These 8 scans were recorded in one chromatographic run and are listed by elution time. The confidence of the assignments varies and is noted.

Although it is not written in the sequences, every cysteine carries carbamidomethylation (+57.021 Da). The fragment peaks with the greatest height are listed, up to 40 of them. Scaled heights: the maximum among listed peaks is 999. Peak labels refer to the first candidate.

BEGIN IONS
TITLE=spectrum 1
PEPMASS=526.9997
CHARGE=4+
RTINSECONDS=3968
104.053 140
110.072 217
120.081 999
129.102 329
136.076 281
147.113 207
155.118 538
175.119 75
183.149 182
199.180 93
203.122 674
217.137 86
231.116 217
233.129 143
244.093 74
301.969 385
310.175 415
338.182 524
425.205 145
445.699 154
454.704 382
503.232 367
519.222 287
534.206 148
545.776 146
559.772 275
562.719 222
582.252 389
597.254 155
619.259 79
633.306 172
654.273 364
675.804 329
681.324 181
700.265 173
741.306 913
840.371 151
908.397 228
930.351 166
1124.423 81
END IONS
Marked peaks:
- imm(H), 110.072
- imm(F), 120.081
- a2, 129.102
- imm(Y), 136.076
- y1, 147.113
- y2, 310.175
- y3, 425.205
- b8-H2O^2+, 445.699
- b8^2+, 454.704
- b9^2+, 503.232
- b10^2+, 559.772
- y5, 597.254
- b11^2+, 633.306
- y6, 654.273
- y7, 741.306
- y8, 840.371
- b8, 908.397
Top candidate: GVHFHN[+0.9840]SQPLFVSGGDDYK, 75%; alternatively GVHFHNSQ[+0.9840]PLFVSGGDDYK, 15%
Positional isomers that this scan does not fully resolve.

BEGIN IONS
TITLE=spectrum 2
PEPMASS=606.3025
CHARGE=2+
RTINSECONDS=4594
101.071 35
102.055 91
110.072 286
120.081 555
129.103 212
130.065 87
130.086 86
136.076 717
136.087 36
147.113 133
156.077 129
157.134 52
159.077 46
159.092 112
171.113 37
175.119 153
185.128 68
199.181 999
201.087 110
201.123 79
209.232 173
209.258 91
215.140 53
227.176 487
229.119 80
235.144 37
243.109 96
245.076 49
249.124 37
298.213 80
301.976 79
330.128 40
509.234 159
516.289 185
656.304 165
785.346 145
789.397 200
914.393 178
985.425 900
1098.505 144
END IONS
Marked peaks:
- imm(E), 102.055
- imm(F), 120.081
- y1-H2O, 129.103
- y1-NH3, 130.086
- y1, 147.113
- int(LA-CO), 157.134
- imm(W), 159.092
- int(LA), 185.128
- a2, 199.181
- int(AE), 201.087
- b2, 227.176
- b3, 298.213
- int(AEE), 330.128
- y4, 509.234
- y5, 656.304
- y6, 785.346
- y7, 914.393
- y8, 985.425
- y9, 1098.505
Top candidate: ILAEEFGW[+3.9949]DK, 85%; alternatively other, 15%
Modifications: oxidation to kynurenine on W8; Chemical formula: C56H82N12O18; Precursor mass error: +2.8 ppm; Share of listed intensity explained: 64%

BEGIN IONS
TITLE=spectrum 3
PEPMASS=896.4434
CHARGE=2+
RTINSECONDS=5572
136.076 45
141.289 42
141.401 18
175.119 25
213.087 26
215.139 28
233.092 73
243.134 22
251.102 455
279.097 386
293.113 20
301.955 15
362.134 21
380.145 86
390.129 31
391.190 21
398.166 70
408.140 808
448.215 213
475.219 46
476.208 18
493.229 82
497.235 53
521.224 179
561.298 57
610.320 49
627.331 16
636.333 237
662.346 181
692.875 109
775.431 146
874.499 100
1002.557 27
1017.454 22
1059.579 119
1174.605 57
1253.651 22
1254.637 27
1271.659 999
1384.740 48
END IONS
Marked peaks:
- imm(Y), 136.076
- y1, 175.119
- int(PD), 213.087
- int(IT), 215.139
- int(EL), 243.134
- a2, 251.102
- b2, 279.097
- int(YE), 293.113
- a3, 380.145
- b3-H2O, 390.129
- y3, 391.190
- int(PDGQ), 398.166
- b3, 408.140
- y4, 448.215
- a4, 493.229
- int(PDGQV), 497.235
- b4, 521.224
- y5, 561.298
- int(PDGQVI), 610.320
- y12-H2O^2+, 627.331
- y12^2+, 636.333
- y6, 662.346
- y13^2+, 692.875
- y7, 775.431
- y8, 874.499
- y9, 1002.557
- b9, 1017.454
- y10, 1059.579
- y11, 1174.605
- y12-H2O, 1253.651
- y12-NH3, 1254.637
- y12, 1271.659
- y13, 1384.740
Top candidate: N[+0.9840]YELPDGQVITIGSER, 98%
Modifications: deamidation on N1; Chemical formula: C77H122N20O29; Precursor mass error: +2.0 ppm; Share of listed intensity explained: 95%

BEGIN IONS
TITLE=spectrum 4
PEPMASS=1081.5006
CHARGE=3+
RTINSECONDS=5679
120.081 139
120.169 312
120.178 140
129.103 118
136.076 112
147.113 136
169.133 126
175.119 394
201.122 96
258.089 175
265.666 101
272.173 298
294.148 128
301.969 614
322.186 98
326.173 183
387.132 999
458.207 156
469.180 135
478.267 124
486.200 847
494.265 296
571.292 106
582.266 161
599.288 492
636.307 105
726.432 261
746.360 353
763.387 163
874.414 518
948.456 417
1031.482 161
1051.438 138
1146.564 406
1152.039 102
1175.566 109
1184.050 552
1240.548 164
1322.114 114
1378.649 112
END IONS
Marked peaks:
- imm(F), 120.081
- y1-H2O, 129.103
- imm(Y), 136.076
- y1, 147.113
- int(SI), 201.122
- b2, 258.089
- y2, 294.148
- int(PEV), 326.173
- b3, 387.132
- a4, 458.207
- b4, 486.200
- y4, 494.265
- a5, 571.292
- b5, 599.288
- b6, 746.360
- b7, 874.414
- y21-CH4SO^2+, 1152.039
- y21^2+, 1184.050
- y10, 1240.548
Top candidate: CPEVLFQPSMIGMENPGIHETTYN[+0.9840]SIM[+15.9949]K as its M+2 isotope, 90%
Modifications: deamidation on N24 and oxidation on M27; Chemical formula: C140H218N34O46S4; Share of listed intensity explained: 56%

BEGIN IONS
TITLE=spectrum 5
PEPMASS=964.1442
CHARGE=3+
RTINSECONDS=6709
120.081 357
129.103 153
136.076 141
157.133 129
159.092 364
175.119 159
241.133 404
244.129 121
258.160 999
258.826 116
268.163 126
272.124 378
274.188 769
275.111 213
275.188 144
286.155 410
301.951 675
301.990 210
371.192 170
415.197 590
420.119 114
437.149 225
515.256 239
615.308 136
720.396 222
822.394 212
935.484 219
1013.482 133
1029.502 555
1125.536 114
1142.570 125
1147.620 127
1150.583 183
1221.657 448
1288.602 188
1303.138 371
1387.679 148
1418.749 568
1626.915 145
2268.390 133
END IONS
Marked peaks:
- imm(F), 120.081
- imm(W), 159.092
- y1, 175.119
- a2, 258.160
- int(GLP), 268.163
- y2, 274.188
- b2, 286.155
- b3, 415.197
- y9^2+, 515.256
- y5, 615.308
- y9, 1029.502
Top candidate: WVEIGNSGMFRPEMLLPM[+15.9949]GLPEDVR as its M+1 isotope, 75%; alternatively WVEIGN[+0.9840]SGMFRPEMLLPM[+15.9949]GLPEDVR, 15%
The extra dalton could be deamidation or an isotope peak.
Protein: Phenylalanine--tRNA ligase alpha subunit, cytoplasmic (At4g39280, Q9T034)

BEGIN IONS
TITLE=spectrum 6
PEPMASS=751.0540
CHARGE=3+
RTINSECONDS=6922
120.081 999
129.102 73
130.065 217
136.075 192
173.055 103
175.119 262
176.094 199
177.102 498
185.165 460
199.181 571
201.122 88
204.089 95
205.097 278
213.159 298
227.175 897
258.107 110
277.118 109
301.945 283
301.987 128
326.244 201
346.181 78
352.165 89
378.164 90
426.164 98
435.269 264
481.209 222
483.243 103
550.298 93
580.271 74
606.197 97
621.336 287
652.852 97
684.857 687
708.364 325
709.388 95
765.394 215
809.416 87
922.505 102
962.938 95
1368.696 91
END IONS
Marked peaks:
- imm(F), 120.081
- imm(Y), 136.075
- y1, 175.119
- int(LV-CO), 185.165
- a2, 199.181
- int(SL), 201.122
- int(LV), 213.159
- b2, 227.175
- b3, 326.244
- y3, 346.181
- int(VYD), 378.164
- int(YDF), 426.164
- int(ALLH), 435.269
- y4, 483.243
- y13-CH4SO^2+, 652.852
- y13^2+, 684.857
- y13, 1368.696
Top candidate: LLVYDFMPM[+15.9949]GSLSALLHGNR as its M+1 isotope, 85%; alternatively other, 15%
Modifications: oxidation on M9; Chemical formula: C101H160N26O28S2; Share of listed intensity explained: 59%

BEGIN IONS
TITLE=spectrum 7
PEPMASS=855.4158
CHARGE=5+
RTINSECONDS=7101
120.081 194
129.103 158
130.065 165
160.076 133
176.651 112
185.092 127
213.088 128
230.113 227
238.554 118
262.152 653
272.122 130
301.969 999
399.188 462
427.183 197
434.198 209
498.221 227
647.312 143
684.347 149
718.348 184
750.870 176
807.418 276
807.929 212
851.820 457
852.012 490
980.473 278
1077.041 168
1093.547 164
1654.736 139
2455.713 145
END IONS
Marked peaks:
- imm(F), 120.081
- b2-NH3, 213.088
- b2, 230.113
- y2, 262.152
- int(VGD), 272.122
- b4-NH3, 427.183
- y4, 434.198
- b5-NH3, 498.221
- y6, 647.312
- y7, 718.348
- y14^2+, 750.870
- y15^2+, 807.418
- y9, 980.473
- y10, 1093.547
Top candidate: QTDVAFLESEKDTYRDDGSTASAAVLVGNHLYVANVGDSR as its M+2 isotope, 55%; alternatively other, 45%

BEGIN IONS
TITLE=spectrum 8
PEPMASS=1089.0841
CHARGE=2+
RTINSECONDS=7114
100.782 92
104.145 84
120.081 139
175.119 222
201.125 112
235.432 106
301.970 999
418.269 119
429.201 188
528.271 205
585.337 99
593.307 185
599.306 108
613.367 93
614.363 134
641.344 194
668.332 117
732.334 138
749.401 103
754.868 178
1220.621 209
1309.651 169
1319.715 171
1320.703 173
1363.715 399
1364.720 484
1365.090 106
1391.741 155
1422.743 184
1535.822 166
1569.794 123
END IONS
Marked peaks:
- imm(F), 120.081
- y2-NH3, 201.125
- y4, 418.269
- b4, 429.201
- b5, 528.271
- b6, 641.344
- y12, 1309.651
- y13, 1422.743
- y14, 1535.822
Top candidate: EIADVIILDDNFSTIVTVAK as its M+1 isotope, 90%
Modifications: none; Chemical formula: C98H162N22O33; Share of listed intensity explained: 25%; Protein: Putative calcium-transporting ATPase 7, plasma membrane-type (ACA7, O64806)

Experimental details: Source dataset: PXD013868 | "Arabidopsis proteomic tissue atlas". The biological material was derived from Arabidopsis thaliana. Sample details: strain: Columbia-0; genotype: wild type. Proteolysis: trypsin. The instrument in this experiment was Q Exactive HF; ions were fragmented by HCD.